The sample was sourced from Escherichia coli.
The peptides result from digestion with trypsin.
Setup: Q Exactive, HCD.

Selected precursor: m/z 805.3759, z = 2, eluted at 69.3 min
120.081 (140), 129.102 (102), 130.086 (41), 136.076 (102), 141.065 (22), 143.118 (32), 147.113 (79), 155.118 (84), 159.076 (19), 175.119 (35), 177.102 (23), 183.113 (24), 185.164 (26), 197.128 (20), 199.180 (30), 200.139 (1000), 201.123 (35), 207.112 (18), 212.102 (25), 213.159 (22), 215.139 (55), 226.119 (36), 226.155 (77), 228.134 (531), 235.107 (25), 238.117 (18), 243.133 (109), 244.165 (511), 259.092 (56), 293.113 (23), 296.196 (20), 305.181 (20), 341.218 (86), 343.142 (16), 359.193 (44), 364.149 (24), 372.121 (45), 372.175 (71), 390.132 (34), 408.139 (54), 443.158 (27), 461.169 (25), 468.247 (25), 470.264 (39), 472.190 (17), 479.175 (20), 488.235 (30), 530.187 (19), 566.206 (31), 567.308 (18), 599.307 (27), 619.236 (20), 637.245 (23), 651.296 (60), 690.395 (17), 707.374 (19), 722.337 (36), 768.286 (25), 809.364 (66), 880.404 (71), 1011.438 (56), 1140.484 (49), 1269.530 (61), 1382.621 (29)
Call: (cam)-GLIEEMASAYEDPK, medium
Precursor neutral mass: 1608.737 Da
Peak annotations:
- y(1) +K, 147.113
- y(2) +P, 244.165
- y(3) +D, 359.193
- y(4) +E, 488.235
- y(5) +Y, 651.296
- y(6) +A, 722.337
- y(7) +S, 809.364
- y(8) +A, 880.404
- y(9) +M, 1011.438
- y(10) +E, 1140.484
- y(11) +E, 1269.530
- y(12) +I, 1382.621
- b(2) +(cam)-GL, 228.134
- b(3) +I, 341.218
- b(4) +E, 470.264
- b(5) +E, 599.307
- y(1)-H2O, 129.102
- y(1)-NH3, 130.086
- y(2)-H2O, 226.155
- a(2), 200.139
- int. AS-H2O, 141.065
- int. AS, 159.076
- int. AY-CO, 207.112
- int. IE-CO, 215.139
- int. AY, 235.107
- int. IE, 243.133
- int. EE, 259.092
- int. YE, 293.113
- int. AYE, 364.149
- int. EEM-H2O, 372.121
- int. IEE, 372.175
- int. EEM, 390.132
- int. YED, 408.139
- int. EEMA, 461.169
- int. AYED, 479.175
- imm Y, 136.076